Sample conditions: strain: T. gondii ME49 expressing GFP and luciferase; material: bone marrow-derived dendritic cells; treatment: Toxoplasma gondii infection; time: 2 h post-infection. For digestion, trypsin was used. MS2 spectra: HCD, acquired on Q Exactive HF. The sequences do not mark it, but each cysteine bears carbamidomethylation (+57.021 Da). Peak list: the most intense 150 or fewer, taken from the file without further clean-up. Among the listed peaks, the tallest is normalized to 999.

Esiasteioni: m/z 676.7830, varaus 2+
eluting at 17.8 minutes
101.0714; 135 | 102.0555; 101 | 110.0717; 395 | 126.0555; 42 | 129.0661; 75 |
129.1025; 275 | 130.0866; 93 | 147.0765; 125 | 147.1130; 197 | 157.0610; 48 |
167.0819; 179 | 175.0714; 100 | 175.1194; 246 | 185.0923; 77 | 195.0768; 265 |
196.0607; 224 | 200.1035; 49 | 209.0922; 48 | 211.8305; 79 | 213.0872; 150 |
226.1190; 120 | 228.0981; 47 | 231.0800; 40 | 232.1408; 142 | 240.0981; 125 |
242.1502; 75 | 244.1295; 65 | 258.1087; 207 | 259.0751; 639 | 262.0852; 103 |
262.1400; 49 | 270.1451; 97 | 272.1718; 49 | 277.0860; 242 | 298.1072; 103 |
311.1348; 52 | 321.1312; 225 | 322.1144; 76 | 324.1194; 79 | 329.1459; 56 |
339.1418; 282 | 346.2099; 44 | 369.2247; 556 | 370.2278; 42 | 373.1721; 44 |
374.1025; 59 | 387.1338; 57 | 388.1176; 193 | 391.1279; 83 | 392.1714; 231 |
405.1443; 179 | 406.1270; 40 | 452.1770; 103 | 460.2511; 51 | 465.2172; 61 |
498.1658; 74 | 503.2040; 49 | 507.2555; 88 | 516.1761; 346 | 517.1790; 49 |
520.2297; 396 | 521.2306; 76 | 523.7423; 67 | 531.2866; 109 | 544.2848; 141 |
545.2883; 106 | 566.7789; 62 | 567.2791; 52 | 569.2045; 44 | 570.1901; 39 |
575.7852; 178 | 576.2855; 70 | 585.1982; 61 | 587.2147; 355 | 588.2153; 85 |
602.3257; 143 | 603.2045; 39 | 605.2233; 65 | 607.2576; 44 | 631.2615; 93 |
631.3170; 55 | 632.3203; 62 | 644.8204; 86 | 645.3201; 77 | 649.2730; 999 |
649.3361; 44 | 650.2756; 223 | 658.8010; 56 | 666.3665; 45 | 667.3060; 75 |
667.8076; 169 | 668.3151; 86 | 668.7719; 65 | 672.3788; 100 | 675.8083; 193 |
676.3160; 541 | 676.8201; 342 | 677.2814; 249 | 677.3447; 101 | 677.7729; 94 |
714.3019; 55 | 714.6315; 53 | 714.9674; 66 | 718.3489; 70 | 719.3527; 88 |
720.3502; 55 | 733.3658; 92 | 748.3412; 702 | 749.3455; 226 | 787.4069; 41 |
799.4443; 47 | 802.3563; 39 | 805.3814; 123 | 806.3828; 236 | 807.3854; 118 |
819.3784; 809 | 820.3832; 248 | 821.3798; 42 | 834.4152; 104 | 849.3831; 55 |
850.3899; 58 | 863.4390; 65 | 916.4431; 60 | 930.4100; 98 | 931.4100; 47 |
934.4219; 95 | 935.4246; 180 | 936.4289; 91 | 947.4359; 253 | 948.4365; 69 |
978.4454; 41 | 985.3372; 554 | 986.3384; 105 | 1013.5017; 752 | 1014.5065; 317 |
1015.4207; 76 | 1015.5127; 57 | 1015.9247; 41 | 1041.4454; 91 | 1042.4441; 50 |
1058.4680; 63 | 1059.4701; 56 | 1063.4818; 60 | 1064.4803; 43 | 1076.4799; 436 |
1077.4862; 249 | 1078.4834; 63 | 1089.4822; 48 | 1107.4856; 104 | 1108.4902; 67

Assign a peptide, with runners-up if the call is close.
EM(+15.99)EQAVEQCGR, probability 99%

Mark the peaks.
imm(Q) = 101.0714, a1 = 102.0555, y1 = 175.1194, b2-CH4SO = 213.0872, y2 = 232.1408, b2-H2O = 259.0751, b2 = 277.0860, internal EQA-H2O = 311.1348, internal EQA = 329.1459, internal M(+15.99)EQ-H2O = 387.1338, b3-H2O = 388.1176, y3 = 392.1714, internal M(+15.99)EQ = 405.1443, b3 = 406.1270, y8-H2O(2+) = 465.2172, y4-NH3 = 503.2040, b4-H2O = 516.1761, b4-H2O M+1 = 517.1790, y4 = 520.2297, y4 M+1 = 521.2306, b5-H2O = 587.2147, b5-H2O M+1 = 588.2153, b5 = 605.2233, y5-H2O = 631.2615, y5 = 649.2730, y5 M+1 = 650.2756, y6 = 748.3412, y6 M+1 = 749.3455, y7-NH3 = 802.3563, y7 = 819.3784, y7 M+1 = 820.3832, y7 M+2 = 821.3798, y8-NH3 = 930.4100, y8-NH3 M+1 = 931.4100, y8 = 947.4359, y8 M+1 = 948.4365, y9-H2O = 1058.4680, y9-H2O M+1 = 1059.4701, y9 = 1076.4799, y9 M+1 = 1077.4862, y9 M+2 = 1078.4834
Likely co-fragmented peptide: EM(+15.99)DQTMAANAQK [z=2] - y1 = 147.1130, y3 = 346.2099, y4 = 460.2511, y5 = 531.2866, y6 = 602.3257, y7 = 733.3658, y8 = 834.4152